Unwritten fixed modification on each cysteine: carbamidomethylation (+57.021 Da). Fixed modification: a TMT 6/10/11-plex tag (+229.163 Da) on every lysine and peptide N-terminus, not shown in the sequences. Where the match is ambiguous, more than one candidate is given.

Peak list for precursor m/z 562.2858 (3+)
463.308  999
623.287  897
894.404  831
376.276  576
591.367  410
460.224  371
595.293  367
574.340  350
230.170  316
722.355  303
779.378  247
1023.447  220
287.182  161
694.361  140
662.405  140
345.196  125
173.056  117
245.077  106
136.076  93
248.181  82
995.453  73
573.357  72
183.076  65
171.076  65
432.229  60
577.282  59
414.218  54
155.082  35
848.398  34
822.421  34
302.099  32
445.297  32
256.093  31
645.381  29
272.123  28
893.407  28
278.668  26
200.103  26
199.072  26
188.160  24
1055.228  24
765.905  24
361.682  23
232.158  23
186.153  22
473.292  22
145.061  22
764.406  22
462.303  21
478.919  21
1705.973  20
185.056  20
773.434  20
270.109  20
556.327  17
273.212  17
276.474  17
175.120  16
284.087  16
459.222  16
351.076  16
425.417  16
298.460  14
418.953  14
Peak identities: no assignments
Best match: no reliable match

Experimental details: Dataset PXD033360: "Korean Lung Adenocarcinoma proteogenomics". Species sampled: Homo sapiens. Sample details: material: lung tissue; clinical group: never-smoker lung adenocarcinoma without EGFR or ALK alteration; extract: tryptic peptides, high-pH reversed-phase fraction, global proteome; fraction: 15. The digest was prepared with trypsin. Mass spectrometer Q Exactive, fragmentation HCD.